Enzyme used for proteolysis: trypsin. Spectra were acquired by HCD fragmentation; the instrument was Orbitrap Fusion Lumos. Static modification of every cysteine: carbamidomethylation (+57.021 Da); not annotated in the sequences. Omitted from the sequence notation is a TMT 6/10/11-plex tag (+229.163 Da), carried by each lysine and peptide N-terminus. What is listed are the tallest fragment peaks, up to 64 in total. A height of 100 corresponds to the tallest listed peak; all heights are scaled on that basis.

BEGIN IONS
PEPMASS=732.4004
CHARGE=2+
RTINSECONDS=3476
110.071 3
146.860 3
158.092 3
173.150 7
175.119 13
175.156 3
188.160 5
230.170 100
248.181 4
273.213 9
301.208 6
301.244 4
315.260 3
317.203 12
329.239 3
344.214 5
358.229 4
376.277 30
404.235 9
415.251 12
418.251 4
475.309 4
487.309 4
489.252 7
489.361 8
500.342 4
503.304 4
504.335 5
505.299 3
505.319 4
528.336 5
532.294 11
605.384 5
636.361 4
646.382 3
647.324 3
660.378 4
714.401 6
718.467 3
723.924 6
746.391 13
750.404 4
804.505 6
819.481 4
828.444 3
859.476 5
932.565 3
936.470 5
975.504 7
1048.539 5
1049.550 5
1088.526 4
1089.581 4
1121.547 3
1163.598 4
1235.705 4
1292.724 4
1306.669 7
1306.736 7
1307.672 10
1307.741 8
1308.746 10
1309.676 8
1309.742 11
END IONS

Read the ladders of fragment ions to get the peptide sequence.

Precursor at m/z 732.4004 and 2+, hence neutral mass 1462.786 Da.

For the y series, read from the C-terminus and start from water plus a proton (19.018):
y1 376.277: +357.259 = K(+229.16)
y2 505.319: +129.042 = E
y3 636.361: +131.042 = M
y4 750.404: +114.043 = N
y? 936.470: +186.066 = a mass that would fit W, or A + D, or E + G
y? 1049.550: +113.080 = L/I
y? 1163.598: +114.048 = N
Gap from the last y ion to MH+: 300.20 = A with the terminal +229.16

Starting from a proton (1.007), the b series reads from the N-terminus:
b1 301.208: +300.201 = A with the terminal +229.16
b2 415.251: +114.043 = N
b3 528.336: +113.085 = L/I
b? 714.401: +186.065 = a mass that would fit W, or A + D, or E + G
b? 828.444: +114.043 = N
b? 1088.526: +260.082 = a mass that would fit E + M
Delta mass, final b ion to full peptide (MH+ minus water): 357.26 = K(+229.16)

Sequence with mass gaps: ANL{186.065}NMEK. I and L are not distinguished.

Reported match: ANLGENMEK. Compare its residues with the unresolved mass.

- GE: calculated 186.064, observed 186.065
The peptide's calculated mass is 1462.786 Da.

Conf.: 99%
Peaks accounted for: 376.277 (y1) | 505.319 (y2) | 636.361 (y3) | 750.404 (y4) | 936.470 (y6) | 1049.550 (y7) | 1163.598 (y8) | 301.208 (b1) | 415.251 (b2) | 528.336 (b3) | 714.401 (b5) | 828.444 (b6) | 1088.526 (b8) | 487.309 (y2-H2O) | 273.213 (a1) | 500.342 (a3) | 230.170 (intact tag)